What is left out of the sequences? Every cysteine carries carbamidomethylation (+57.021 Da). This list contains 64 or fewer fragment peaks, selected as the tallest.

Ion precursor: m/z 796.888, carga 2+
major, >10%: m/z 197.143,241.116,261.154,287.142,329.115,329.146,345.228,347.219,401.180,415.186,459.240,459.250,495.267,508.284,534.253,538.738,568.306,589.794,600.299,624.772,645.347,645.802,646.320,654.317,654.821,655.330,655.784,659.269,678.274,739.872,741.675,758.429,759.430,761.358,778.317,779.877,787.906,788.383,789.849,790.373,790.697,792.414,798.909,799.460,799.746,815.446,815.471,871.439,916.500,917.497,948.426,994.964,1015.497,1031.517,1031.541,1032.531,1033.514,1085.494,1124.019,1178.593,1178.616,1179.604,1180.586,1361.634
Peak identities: y3 at 345.228, y4 at 508.284, y5 at 645.347, y6 at 758.429, y7 at 815.446, y8 at 916.500, y9 at 1031.517, y10 at 1178.593, y10++ at 589.794, y11++ at 654.317, b4 at 415.186, b7 at 778.317, b9 at 948.426, b10 at 1085.494, b11++ at 624.772, b12 at 1361.634, y11-NH3++ at 645.802, b6-H2O at 659.269, b10-H2O++ at 534.253, prec-NH3++ at 788.383, y11++ isotope at 654.821, y8 isotope at 917.497, y10 isotope at 1179.604
Matches:
  N[Deamidated]GLEFDTGIHYIGR, probability 0.95
Theoretical neutral mass: 1591.7631 Da; Bond coverage: 10 of 13; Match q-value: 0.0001; Protein: All-trans-retinol 13,14-reductase (RETSAT, Q6NUM9); Organism: Homo sapiens; Measured neutral mass: 1591.761 Da

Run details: Sample species: Homo sapiens. Experimental condition: material: esophagogastric junction tissue. Protease used: trypsin. The mass spectrometer was autoflex.